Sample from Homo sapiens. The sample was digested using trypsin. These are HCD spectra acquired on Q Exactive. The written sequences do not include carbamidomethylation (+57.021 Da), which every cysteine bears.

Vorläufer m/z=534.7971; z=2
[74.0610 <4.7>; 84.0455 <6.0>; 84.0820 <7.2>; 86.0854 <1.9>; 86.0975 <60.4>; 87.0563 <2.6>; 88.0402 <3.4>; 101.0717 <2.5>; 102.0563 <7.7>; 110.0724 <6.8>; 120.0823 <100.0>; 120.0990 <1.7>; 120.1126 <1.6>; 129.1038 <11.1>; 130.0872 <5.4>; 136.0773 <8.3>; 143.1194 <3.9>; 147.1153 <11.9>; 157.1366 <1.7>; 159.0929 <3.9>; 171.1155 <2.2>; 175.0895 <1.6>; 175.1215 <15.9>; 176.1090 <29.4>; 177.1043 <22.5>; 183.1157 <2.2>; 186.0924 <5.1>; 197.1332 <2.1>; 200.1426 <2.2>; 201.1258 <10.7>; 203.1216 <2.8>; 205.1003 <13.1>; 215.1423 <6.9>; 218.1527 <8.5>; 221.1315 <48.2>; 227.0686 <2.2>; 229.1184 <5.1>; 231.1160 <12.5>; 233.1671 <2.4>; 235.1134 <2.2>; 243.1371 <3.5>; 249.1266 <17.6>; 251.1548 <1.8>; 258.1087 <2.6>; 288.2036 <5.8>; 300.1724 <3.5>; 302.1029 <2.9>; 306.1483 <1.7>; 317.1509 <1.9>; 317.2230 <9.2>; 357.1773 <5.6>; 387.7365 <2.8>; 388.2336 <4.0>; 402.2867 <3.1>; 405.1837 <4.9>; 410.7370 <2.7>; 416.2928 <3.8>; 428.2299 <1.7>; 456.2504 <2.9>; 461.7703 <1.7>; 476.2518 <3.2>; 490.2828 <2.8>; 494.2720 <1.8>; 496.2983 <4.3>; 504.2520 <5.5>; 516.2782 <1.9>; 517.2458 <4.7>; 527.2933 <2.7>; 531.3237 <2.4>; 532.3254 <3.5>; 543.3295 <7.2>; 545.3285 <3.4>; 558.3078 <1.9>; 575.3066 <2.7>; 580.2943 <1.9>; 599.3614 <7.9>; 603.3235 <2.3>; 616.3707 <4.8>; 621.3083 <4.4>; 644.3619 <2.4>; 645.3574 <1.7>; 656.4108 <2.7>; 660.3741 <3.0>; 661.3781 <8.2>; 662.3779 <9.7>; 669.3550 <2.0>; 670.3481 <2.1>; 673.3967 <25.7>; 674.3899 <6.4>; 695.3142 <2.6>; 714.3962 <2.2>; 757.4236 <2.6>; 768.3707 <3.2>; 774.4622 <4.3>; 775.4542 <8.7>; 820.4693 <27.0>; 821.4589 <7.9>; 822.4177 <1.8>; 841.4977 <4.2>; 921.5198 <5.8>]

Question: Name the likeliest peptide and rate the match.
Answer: FTFGAEVVAK (firm)

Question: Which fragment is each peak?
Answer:
ion	m/z
immonium T	74.0610
immonium E-H2O	84.0455
immonium K-NH3	84.0820
immonium E	102.0563
immonium F	120.0823
y(1)-H2O	129.1038
y(1)-NH3	130.0872
internal VA-CO	143.1194
y(1)	147.1153
internal VA	171.1155
internal FG-CO	177.1043
y(2)-H2O	200.1426
y(2)-NH3	201.1258
internal FG	205.1003
y(2)	218.1527
a(2)	221.1315
b(2)-H2O	231.1160
b(2)	249.1266
internal TFG	306.1483
y(3)	317.2230
internal FGAE	405.1837
y(8)(2+)	410.7370
y(4)	416.2928
y(6)	616.3707
y(7)	673.3967
y(8)	820.4693
y(9)	921.5198

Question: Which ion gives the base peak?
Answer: m/z 120.0823 is immonium F: the immonium ion of phenylalanine.

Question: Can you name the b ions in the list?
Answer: b2.

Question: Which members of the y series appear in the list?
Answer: y1, y2, y3, y4, y6, y7, y8 and y9.

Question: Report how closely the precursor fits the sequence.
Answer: The computed m/z is 534.7898; the error is therefore +13.6 ppm.